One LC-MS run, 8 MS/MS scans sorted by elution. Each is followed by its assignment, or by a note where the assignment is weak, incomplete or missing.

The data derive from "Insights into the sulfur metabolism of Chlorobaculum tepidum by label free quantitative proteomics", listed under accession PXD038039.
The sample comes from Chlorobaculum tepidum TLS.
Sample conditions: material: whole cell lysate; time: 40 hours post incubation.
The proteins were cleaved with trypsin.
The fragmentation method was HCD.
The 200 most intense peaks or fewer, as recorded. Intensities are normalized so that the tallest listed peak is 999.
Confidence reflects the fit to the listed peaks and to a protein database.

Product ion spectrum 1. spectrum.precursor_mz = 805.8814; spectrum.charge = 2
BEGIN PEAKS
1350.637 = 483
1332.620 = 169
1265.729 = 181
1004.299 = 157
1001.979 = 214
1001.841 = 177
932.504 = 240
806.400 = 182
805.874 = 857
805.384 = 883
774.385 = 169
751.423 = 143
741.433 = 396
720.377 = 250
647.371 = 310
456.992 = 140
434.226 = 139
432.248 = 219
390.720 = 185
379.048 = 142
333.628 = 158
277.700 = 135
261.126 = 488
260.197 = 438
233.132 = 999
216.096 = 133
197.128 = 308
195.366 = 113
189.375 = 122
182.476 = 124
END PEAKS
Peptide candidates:
1) M[Oxidation]LSSDEGLDKSGDLK, probable, 90%
Modified residues: oxidation on M1
Intensity explained: 42%
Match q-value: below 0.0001
From protein: Chaperone protein HtpG (htpG, Q8KE61)
Residues: 55-69
Taxon: Chlorobaculum tepidum
Measured neutral mass: 1609.748 Da
Annotated peaks: 197.128 -> b2-CH4SO+; 233.132 -> a2+; 260.197 -> y2+; 261.126 -> b2+; 432.248 -> y4+; 647.371 -> y6+; 932.504 -> y9+; 1332.620 -> y13-H2O+; 1350.637 -> y13+

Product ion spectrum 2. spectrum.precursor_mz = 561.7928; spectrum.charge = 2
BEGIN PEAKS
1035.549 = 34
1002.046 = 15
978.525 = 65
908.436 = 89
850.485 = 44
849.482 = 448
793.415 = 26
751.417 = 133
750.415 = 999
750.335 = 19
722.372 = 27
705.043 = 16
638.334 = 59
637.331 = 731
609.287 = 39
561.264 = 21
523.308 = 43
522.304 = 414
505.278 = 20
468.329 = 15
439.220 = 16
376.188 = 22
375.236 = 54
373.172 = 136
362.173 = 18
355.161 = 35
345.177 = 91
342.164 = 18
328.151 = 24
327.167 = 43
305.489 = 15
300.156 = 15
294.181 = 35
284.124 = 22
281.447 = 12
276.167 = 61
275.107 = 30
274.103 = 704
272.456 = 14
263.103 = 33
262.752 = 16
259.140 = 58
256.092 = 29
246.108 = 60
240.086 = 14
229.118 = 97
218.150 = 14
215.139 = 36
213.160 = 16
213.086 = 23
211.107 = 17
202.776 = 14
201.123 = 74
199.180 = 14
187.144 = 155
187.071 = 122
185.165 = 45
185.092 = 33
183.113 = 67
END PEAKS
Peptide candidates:
1) SGEVIDFVTR, confident, 99%
Modified residues: none
Intensity explained: 86%
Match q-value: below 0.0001
From protein: Polyprenyl synthetase (CT1206, Q8KD49)
Residues: 269-278
Taxon: Chlorobaculum tepidum
Measured neutral mass: 1121.571 Da
Annotated peaks: 183.113 -> int. VT-H2O; 185.165 -> int. VI-CO; 187.071 -> int. GE; 201.123 -> int. VT; 211.107 -> int. EV-H2O; 213.160 -> int. VI; 229.118 -> int. EV; 246.108 -> a3+; 256.092 -> b3-H2O+; 259.140 -> y2-NH3+; 263.103 -> int. DF; 274.103 -> b3+; 275.107 -> b3+ isotope; 276.167 -> y2+; 345.177 -> a4+; 355.161 -> b4-H2O+; 362.173 -> int. DFV; 373.172 -> b4+; 375.236 -> y3+; 376.188 -> int. IDF; 505.278 -> y4-NH3+; 522.304 -> y4+; 523.308 -> y4+ isotope; 637.331 -> y5+; 638.334 -> y5+ isotope; 750.415 -> y6+; 751.417 -> y6+ isotope; 849.482 -> y7+; 850.485 -> y7+ isotope; 978.525 -> y8+; 1035.549 -> y9+

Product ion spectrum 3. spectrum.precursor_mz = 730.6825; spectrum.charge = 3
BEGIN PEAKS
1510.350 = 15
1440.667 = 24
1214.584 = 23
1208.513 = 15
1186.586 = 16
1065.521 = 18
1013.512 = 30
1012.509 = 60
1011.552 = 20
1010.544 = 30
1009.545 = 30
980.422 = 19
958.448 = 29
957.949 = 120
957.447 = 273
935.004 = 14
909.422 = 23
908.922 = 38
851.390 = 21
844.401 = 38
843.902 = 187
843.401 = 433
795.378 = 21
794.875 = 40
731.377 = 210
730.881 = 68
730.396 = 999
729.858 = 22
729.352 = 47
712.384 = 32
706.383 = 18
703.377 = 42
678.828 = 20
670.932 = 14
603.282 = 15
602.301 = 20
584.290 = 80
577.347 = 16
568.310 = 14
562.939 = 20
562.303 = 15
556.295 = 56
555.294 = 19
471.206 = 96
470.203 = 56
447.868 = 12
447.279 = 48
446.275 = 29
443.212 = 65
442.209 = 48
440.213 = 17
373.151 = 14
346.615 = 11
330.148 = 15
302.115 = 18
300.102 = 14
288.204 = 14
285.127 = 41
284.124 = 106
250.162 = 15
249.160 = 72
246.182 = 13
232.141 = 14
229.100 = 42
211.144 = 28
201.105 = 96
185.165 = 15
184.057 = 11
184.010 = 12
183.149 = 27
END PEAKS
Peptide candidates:
1) LYPMPMTSYERDEVFVGR, probable, 90%
Modified residues: none
Intensity explained: 39%
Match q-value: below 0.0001
From protein: Aspartate-semialdehyde dehydrogenase (asd, Q8KB62)
Residues: 282-299
Taxon: Chlorobaculum tepidum
Measured neutral mass: 2189.026 Da
Annotated peaks: 201.105 -> int. PM-CO; 229.100 -> int. PM; 232.141 -> y2+; 249.160 -> a2+; 250.162 -> a2+ isotope; 330.148 -> int. PMT; 577.347 -> y5+; 584.290 -> b5-H2O+; 602.301 -> b5+; 678.828 -> y11++; 706.383 -> y6+; 794.875 -> y13++; 795.378 -> y13++ isotope; 843.401 -> y14++; 843.902 -> y14++ isotope; 844.401 -> y14++ 2nd isotope; 908.922 -> y15++; 909.422 -> y15++ isotope; 957.447 -> y16++; 957.949 -> y16++ isotope; 958.448 -> y16++ 2nd isotope; 1440.667 -> y12-NH3+

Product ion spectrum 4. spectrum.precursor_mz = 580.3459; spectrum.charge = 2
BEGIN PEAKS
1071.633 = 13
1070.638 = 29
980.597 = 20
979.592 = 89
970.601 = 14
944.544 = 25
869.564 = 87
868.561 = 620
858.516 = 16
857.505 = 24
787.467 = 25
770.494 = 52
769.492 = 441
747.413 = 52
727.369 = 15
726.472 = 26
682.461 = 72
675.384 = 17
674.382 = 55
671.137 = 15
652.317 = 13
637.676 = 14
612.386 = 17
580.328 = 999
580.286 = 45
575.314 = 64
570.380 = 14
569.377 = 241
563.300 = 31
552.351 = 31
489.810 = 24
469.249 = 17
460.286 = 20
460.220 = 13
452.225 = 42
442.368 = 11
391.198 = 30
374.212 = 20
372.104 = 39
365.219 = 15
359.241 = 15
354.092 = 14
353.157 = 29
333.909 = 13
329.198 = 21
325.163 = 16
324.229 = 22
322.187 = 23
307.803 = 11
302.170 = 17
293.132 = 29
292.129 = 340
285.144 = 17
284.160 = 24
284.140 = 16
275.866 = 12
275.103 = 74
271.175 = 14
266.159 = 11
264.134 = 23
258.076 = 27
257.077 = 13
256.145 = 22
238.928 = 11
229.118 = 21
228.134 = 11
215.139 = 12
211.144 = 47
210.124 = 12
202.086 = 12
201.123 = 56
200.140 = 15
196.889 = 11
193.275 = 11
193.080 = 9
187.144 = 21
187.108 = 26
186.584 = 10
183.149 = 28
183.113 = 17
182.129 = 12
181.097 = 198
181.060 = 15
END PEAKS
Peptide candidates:
1) YQVSLPLLAR, confident, 99%
Modified residues: none
Intensity explained: 51%
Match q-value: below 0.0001
From protein: Esterase (CT1208, Q8KD47)
Residues: 327-336
Taxon: Chlorobaculum tepidum
Measured neutral mass: 1158.677 Da
Annotated peaks: 183.113 -> int. SL-H2O; 183.149 -> int. LP-CO; 187.108 -> int. VS; 200.140 -> int. QV-CO; 201.123 -> int. SL; 211.144 -> int. LP; 228.134 -> int. QV; 264.134 -> a2+; 275.103 -> b2-NH3+; 292.129 -> b2+; 293.132 -> b2+ isotope; 324.229 -> int. LPL; 359.241 -> y3+; 391.198 -> b3+; 460.220 -> b4-H2O+; 489.810 -> y9-H2O++; 552.351 -> y5-NH3+; 569.377 -> y5+; 570.380 -> y5+ isotope; 682.461 -> y6+; 769.492 -> y7+; 770.494 -> y7+ isotope; 868.561 -> y8+; 869.564 -> y8+ isotope; 979.592 -> y9-NH3+; 980.597 -> y9-NH3+ isotope

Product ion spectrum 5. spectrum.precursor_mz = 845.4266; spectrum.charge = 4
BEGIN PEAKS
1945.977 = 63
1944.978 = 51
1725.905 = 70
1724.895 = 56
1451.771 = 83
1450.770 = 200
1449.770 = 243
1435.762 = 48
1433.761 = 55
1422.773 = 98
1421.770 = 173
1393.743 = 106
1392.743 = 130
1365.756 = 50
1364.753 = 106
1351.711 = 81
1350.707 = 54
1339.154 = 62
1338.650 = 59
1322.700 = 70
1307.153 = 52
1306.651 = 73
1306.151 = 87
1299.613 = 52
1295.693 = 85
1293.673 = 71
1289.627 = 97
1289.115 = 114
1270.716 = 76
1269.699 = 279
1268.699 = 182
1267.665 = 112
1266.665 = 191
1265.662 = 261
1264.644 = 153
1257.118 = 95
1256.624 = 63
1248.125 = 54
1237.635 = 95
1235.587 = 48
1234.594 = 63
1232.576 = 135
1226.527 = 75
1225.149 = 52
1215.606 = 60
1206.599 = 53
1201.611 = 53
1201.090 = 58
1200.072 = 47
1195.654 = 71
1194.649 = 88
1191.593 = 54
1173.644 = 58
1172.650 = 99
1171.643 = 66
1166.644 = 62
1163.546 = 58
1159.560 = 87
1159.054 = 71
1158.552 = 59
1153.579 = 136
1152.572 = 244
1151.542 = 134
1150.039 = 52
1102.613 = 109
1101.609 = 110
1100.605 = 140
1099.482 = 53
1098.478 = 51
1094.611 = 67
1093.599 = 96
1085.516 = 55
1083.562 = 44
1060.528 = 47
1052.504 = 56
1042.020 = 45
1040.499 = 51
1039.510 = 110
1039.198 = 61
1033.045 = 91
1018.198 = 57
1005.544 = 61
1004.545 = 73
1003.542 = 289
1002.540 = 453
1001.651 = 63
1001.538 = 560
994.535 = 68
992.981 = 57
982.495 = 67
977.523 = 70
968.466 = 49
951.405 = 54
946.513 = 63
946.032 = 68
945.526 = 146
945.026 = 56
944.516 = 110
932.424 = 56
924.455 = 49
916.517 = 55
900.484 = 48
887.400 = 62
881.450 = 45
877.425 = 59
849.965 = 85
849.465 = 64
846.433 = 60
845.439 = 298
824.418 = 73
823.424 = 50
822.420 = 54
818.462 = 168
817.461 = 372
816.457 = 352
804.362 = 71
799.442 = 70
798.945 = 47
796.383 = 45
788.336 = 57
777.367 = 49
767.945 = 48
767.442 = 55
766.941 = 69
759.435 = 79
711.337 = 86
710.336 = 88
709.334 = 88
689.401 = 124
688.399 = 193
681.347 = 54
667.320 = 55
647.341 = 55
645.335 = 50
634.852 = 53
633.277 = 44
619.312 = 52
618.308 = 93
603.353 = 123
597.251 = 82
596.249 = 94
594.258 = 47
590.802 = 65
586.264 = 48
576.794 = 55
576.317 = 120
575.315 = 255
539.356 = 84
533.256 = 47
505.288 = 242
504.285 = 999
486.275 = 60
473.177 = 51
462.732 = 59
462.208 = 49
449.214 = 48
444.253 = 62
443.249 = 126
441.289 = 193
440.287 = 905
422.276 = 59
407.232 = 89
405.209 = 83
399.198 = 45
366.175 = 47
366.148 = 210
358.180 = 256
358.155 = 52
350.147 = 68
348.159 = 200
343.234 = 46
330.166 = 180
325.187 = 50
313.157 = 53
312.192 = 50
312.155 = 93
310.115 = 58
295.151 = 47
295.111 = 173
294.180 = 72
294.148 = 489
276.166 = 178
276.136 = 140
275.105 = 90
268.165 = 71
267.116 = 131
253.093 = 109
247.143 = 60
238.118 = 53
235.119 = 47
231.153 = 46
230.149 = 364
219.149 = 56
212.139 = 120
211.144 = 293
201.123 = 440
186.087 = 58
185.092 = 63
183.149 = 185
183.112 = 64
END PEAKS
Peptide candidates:
1) TVM[Oxidation]FAIDHGYFQGPTTGLERPDVNIVPLM[Oxidation]K, probable, 90%
Modified residues: oxidation on M3 and oxidation on M29
Intensity explained: 25%
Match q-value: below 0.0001
From protein: Uncharacterized protein (CT1773, Q8KBL3)
Residues: 51-80
Taxon: Chlorobaculum tepidum
Measured neutral mass: 3377.677 Da
Annotated peaks: 183.112 -> b2-H2O+; 201.123 -> b2+; 230.149 -> y2-CH4SO+; 231.153 -> y2-CH4SO+ isotope; 276.136 -> y2-H2O+; 294.148 -> y2+; 295.151 -> y2+ isotope; 343.234 -> y3-CH4SO+; 348.159 -> b3+; 407.232 -> y3+; 440.287 -> y4-CH4SO+; 441.289 -> y4-CH4SO+ isotope; 486.275 -> y4-H2O+; 504.285 -> y4+; 505.288 -> y4+ isotope; 539.356 -> y5-CH4SO+; 603.353 -> y5+; 766.941 -> y14-CH4SO++; 767.442 -> y14-CH4SO++ isotope; 767.945 -> y14-CH4SO++ 2nd isotope; 798.945 -> y14++; 799.442 -> y14++ isotope; 817.461 -> y15-CH4SO++; 849.465 -> y15++; 849.965 -> y15++ isotope; 924.455 -> b9-CH4SO+; 1234.594 -> b11-CH4SO+; 1235.587 -> b11-CH4SO+ isotope
Probable second peptide in the scan: ISEILPHDVM[Oxidation]LPAVGQGALGIETR (3+), giving 276.166 -> y2+; 330.166 -> b3+; 405.209 -> y3+; 443.249 -> b4+; 575.315 -> y5+; 688.399 -> y6+; 759.435 -> y7+; 816.457 -> y8+; 944.516 -> y9+; 1001.538 -> y10+; 1004.545 -> b9+; 1100.605 -> y11+; 1171.643 -> y12+; 1268.699 -> y13+

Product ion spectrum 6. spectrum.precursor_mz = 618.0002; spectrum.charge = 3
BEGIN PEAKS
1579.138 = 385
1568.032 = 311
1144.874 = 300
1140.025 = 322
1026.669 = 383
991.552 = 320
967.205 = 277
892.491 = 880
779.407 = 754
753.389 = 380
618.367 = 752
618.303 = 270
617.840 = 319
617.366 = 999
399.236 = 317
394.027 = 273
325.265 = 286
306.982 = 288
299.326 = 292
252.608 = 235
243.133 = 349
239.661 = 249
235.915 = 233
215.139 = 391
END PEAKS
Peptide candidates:
1) SALELVM[Oxidation]TVIGAGGKFDK, possible, 60%
Measured neutral mass: 1850.979 Da
Annotated peaks: 779.407 -> y8+; 892.491 -> y9+; 991.552 -> y10+

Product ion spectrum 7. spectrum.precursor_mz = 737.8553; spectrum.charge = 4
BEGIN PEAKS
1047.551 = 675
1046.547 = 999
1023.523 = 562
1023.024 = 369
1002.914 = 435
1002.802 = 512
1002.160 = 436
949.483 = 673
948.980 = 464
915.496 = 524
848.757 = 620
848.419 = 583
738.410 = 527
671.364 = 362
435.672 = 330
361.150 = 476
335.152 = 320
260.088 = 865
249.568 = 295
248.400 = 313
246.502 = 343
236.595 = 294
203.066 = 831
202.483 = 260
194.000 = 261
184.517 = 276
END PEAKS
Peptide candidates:
1) SDGFPTYHFASVIDDHLMEFTHIIR, possible, 60%
Measured neutral mass: 2947.392 Da
Annotated peaks: 203.066 -> b2+; 260.088 -> b3+; 915.496 -> y7+; 948.980 -> y16++; 949.483 -> y16++ isotope; 1046.547 -> y8+; 1047.551 -> y8+ isotope

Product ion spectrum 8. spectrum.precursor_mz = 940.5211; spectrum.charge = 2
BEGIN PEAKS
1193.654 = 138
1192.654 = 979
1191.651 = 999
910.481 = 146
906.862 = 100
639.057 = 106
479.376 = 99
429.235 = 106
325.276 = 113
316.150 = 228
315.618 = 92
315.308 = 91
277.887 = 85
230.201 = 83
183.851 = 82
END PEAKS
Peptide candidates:
1) TVDLFIPALPLGYTFGR, probable, 90%
Modified residues: none
Intensity explained: 75%
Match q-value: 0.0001
From protein: Phosphatidylglycerol--prolipoprotein diacylglyceryl transferase (lgt, Q8KDG0)
Residues: 142-158
Taxon: Chlorobaculum tepidum
Measured neutral mass: 1879.028 Da
Annotated peaks: 316.150 -> b3+; 429.235 -> b4+; 910.481 -> y8+; 1191.651 -> y11+; 1192.654 -> y11+ isotope; 1193.654 -> y11+ 2nd isotope